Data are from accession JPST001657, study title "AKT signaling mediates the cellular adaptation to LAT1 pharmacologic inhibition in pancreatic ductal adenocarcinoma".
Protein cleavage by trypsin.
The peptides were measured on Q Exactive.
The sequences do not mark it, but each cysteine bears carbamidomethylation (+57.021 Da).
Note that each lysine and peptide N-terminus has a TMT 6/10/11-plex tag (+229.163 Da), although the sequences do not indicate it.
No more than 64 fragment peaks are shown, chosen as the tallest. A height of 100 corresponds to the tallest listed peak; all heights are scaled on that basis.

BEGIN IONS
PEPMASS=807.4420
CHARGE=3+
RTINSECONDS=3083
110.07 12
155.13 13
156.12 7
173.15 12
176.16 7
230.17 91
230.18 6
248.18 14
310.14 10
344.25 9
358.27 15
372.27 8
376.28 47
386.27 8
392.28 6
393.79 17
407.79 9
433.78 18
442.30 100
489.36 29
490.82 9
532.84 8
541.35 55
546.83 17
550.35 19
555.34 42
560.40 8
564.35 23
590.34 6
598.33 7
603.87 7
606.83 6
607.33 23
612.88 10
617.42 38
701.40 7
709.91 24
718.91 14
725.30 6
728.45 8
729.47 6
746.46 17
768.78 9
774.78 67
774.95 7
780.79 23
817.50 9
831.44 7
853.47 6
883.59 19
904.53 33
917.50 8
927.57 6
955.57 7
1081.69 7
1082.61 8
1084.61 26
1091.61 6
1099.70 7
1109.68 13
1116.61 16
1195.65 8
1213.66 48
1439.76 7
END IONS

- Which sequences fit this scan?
    RKAS(ph)PEPPDSAEGALK | 99%

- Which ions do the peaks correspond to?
  whole tag 230.17; internal-PPD 310.14; b2^2 372.27; y1 376.28; b1 386.27; b3^2 407.79; b4-H3PO4^2 442.30; y2 489.36; b5-H3PO4^2 490.82; b6-H3PO4^2 555.34; y3 560.40; y10-H2O^2 598.33; b7-H3PO4^2 603.87; y10^2 607.33; y4 617.42; b9-H3PO4^2 709.91; y5-H2O 728.45; y5 746.46; precursor-H3PO4^3 774.78; y6 817.50; b12-H3PO4^2 853.47; b4-H3PO4 883.59; y7 904.53; b14-H3PO4^2 917.50; b6-H3PO4 1109.68; y9 1116.61; y10-H2O 1195.65; y10 1213.66; y12 1439.76